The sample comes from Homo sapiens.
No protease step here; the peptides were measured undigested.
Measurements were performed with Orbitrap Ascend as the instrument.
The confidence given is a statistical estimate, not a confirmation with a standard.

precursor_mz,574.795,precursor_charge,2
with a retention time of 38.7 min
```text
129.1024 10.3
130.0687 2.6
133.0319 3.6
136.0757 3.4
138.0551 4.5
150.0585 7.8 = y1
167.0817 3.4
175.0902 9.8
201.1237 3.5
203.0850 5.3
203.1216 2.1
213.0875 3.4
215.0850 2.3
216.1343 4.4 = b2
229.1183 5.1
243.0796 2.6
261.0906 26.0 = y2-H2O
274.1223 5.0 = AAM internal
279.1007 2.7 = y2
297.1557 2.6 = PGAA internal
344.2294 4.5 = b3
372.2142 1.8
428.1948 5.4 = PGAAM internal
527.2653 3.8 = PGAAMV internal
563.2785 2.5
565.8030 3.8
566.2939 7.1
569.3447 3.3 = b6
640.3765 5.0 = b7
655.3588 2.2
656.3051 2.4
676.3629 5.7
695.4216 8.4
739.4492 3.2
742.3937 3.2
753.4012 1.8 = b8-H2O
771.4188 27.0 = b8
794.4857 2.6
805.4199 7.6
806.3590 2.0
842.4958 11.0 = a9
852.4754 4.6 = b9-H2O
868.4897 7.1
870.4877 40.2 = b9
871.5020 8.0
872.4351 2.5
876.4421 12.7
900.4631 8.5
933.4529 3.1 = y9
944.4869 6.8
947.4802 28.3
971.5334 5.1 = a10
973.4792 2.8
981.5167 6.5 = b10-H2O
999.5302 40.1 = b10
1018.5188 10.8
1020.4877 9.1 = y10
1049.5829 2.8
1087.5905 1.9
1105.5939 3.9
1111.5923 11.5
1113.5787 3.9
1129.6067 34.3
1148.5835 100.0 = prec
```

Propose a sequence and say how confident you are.
KSKPGAAMVEM
Conf.: 0.99

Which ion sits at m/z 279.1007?
m/z 279.1007 is due to y2, that is, the last 2 residues (EM), charge 1+.

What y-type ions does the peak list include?
y1, y2, y9 and y10.

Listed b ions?
b2, b3, b6, b7, b8, b9 and b10.

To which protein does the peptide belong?
Heterogeneous nuclear ribonucleoprotein L (HNRNPL, P14866), residues 416 to 426.